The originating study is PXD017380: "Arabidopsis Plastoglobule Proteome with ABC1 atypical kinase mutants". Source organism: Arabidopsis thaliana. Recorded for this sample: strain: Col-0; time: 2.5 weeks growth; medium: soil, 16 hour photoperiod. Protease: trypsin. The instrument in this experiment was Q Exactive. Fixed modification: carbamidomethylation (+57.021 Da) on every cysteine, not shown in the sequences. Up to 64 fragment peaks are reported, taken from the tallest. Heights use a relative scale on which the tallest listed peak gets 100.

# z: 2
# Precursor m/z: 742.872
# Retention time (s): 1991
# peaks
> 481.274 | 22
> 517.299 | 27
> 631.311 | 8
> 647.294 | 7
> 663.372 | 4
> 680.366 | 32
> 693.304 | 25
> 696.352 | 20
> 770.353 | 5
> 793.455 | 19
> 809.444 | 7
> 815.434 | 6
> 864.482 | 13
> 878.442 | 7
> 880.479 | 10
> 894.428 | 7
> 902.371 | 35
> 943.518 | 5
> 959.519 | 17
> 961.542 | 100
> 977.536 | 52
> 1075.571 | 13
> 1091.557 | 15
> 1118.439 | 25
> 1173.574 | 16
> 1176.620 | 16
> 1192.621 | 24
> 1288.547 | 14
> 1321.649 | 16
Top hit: YETNP(+15.99)ALYGELAK
Confidence: 0.40
Close rivals: anything else, 0.60
Neutral mass: 1483.729 Da
Peak labels: 517.299 -> y5+, 680.366 -> y6+, 793.455 -> y7+, 864.482 -> y8+, 959.519 -> y9-H2O+, 977.536 -> y9+, 1091.557 -> y10+, 1192.621 -> y11+, 1321.649 -> y12+